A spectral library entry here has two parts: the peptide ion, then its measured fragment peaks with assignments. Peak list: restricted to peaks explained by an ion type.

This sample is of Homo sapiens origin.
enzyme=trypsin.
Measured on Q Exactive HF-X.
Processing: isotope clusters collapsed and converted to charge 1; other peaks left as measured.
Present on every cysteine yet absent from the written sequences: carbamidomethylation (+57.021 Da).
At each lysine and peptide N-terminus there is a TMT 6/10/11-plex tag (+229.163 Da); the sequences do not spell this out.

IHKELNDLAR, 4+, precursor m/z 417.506
102.0550 = 43 [Imm-E] / 110.0713 = 481 [Imm-H] / 112.0869 = 17 [Imm-R-NH3]
157.1336 = 15 [LA-CO internal] / 158.0926 = 60 [y(1)-NH3] / 175.1192 = 185 [y(1)]
185.1285 = 14 [LA internal] / 201.1235 = 38 [DL-CO internal] / 229.1194 = 26 [DL internal]
229.1296 = 58 [y(2)-NH3] / 230.0774 = 29 [ND internal] / 230.1705 = 999 [intact tag]
240.6604 = 250 [b(2)²⁺] / 246.1563 = 105 [y(2)] / 315.2597 = 159 [a(1)]
342.2148 = 13 [y(3)-NH3] / 343.1612 = 29 [LND internal] / 343.2545 = 367 [b(1)]
359.2403 = 135 [y(3)] / 452.3196 = 14 [a(2)] / 474.2672 = 66 [y(4)]
480.3137 = 46 [b(2)] / 487.3084 = 16 [KE internal] / 540.3536 = 10 [b(5)²⁺]
571.2836 = 29 [y(5)-NH3] / 588.3104 = 74 [y(5)] / 701.3951 = 15 [y(6)]
809.5770 = 97 [a(3)] / 837.5717 = 207 [b(3)] / 938.6201 = 137 [a(4)]
966.6140 = 170 [b(4)]
ID confidence: 0.99

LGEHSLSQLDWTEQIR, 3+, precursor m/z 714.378
101.0709 = 98 [Imm-Q] / 110.0712 = 859 [Imm-H] / 158.0924 = 55 [y(1)-NH3]
159.0917 = 135 [Imm-W] / 173.1285 = 71 [SL-CO internal] / 175.1190 = 245 [y(1)]
201.1234 = 73 [SL internal] / 216.0979 = 95 [SQ internal] / 230.1703 = 581 [intact tag]
288.2032 = 63 [y(2)] / 343.2541 = 67 [b(1)] / 400.2752 = 78 [b(2)]
416.2621 = 92 [y(3)] / 501.3234 = 118 [a(3)] / 529.3184 = 564 [b(3)]
545.3044 = 79 [y(4)] / 638.3823 = 266 [a(4)] / 646.3517 = 185 [y(5)]
648.3655 = 47 [b(4)-H2O] / 666.3773 = 999 [b(4)] / 725.4144 = 322 [a(5)]
735.3986 = 767 [b(5)-H2O] / 753.4090 = 929 [b(5)] / 832.4313 = 411 [y(6)]
838.4985 = 121 [a(6)] / 848.4822 = 134 [b(6)-H2O] / 866.4931 = 147 [b(6)]
935.5150 = 321 [b(7)-H2O] / 947.4586 = 306 [y(7)] / 953.5250 = 157 [b(7)]
1060.5436 = 169 [y(8)] / 1063.5740 = 99 [b(8)-H2O] / 1081.5844 = 86 [b(8)]
1171.5792 = 62 [y(9)-NH3] / 1188.6017 = 77 [y(9)] / 1275.6332 = 197 [y(10)]
1309.6949 = 60 [b(10)] / 1388.7158 = 43 [y(11)]
ID confidence: 0.99

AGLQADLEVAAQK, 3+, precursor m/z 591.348
101.0708 = 50 [Imm-Q] / 102.0549 = 70 [Imm-E] / 171.1127 = 40 [GL internal]
201.1233 = 68 [DL-CO internal] / 215.1389 = 24 [LE-CO internal] / 229.1183 = 43 [DL internal]
230.1703 = 599 [intact tag] / 243.1339 = 69 [LE internal] / 244.1575 = 34 [y(2)-NH3²⁺]
301.2068 = 37 [b(1)] / 358.2285 = 77 [b(2)] / 376.2756 = 458 [y(1)]
443.3180 = 38 [a(3)] / 471.3130 = 261 [b(3)] / 487.3074 = 103 [y(2)-NH3]
504.3341 = 300 [y(2)] / 571.3768 = 38 [a(4)] / 575.3714 = 385 [y(3)]
599.3712 = 443 [b(4)] / 646.4086 = 323 [y(4)] / 670.4083 = 183 [b(5)]
745.4773 = 68 [y(5)] / 785.4356 = 999 [b(6)] / 874.5204 = 31 [y(6)]
898.5193 = 174 [b(7)] / 999.5667 = 41 [a(8)] / 1027.5627 = 311 [b(8)]
ID confidence: 0.99